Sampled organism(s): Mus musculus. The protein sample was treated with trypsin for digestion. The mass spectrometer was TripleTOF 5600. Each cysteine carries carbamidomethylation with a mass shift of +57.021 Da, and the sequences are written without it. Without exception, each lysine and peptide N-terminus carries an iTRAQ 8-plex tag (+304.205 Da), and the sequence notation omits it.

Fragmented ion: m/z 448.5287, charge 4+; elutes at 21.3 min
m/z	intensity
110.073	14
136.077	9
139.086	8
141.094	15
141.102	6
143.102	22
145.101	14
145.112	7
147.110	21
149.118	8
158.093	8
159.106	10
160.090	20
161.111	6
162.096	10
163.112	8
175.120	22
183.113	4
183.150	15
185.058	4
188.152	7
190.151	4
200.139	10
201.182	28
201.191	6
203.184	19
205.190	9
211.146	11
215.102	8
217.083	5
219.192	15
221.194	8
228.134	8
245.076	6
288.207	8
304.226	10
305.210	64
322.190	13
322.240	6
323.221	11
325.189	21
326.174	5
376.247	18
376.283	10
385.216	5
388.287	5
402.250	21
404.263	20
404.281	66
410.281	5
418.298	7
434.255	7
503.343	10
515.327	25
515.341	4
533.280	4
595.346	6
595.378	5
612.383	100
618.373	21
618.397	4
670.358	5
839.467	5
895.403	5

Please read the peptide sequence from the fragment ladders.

Taking the precursor at m/z 448.5287 with its charge of 4+, we get a neutral mass of 1790.086 Da.

y ladder as read from the C-terminus, with water plus a proton (19.018) as the base:
y1 175.120: +156.102 = R
y2 288.207: +113.087 = L/I
y3 402.250: +114.043 = N
y4 515.327: +113.077 = L/I
y5 612.383: +97.056 = P
Gap between the last y ion and the whole peptide (MH+): 1178.71 = a gap that this step does not resolve

For the b series, read from the N-terminus and start from a proton (1.007):
b1 404.281: +403.274 = V with the terminal +304.21
b2 503.343: +99.062 = V
b3 618.373: +115.030 = D

Given the precursor mass, the b ion at 618.373 and the y ion at 612.383 break bonds that are 561.34 apart: a gap that could be E + K(+304.21)

What the steps support is VVD<gap 561.34>PLNLR; they leave the rest open. I and L are not distinguished.

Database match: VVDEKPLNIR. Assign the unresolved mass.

EK(+304.21) weighs 561.343, for the gap of 561.34.
Calculated mass 1790.088 Da; observed 1790.086 Da.

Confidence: 99%
Explained peaks:
175.12: y1
288.21: y2
402.25: y3
515.33: y4
612.38: y5
404.28: b1
503.34: b2
618.37: b3
158.09: y1-NH3
385.22: y3-NH3
595.35: y5-NH3
376.28: a1
325.19: PLN internal
305.21: whole tag